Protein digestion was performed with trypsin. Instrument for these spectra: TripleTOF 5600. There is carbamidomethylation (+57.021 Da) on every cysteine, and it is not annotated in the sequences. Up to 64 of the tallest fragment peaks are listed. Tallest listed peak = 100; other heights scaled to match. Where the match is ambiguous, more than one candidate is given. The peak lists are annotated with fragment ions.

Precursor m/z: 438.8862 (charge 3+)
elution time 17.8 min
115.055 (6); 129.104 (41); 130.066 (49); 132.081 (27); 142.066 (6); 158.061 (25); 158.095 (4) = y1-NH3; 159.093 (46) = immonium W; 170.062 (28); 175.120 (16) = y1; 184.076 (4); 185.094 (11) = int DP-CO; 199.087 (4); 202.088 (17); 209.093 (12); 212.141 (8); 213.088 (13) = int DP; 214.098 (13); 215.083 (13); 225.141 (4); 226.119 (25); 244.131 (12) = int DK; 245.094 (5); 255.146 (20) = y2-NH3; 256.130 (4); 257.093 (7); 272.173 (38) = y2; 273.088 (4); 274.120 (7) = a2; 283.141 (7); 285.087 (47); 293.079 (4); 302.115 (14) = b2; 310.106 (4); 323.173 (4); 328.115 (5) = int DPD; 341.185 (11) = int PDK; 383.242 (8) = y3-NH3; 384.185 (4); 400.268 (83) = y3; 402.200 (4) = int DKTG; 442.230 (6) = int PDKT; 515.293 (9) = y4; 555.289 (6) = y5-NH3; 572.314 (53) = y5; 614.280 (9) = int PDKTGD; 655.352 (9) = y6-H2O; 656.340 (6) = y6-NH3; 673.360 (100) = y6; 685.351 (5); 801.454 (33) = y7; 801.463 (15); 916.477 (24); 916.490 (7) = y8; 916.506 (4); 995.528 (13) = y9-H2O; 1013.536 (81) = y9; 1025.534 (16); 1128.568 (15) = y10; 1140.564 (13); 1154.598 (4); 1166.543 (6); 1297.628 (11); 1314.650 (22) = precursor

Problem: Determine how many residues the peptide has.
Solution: The peptide has 11 residues.

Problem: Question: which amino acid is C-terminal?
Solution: Arginine (R).

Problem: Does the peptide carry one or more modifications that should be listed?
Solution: No modification to report.

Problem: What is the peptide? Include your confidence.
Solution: WDPDKTGDKPR
Conf.: very high, 99%

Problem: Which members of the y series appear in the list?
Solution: y1, y2, y3, y4, y5, y6, y7, y8, y9 and y10.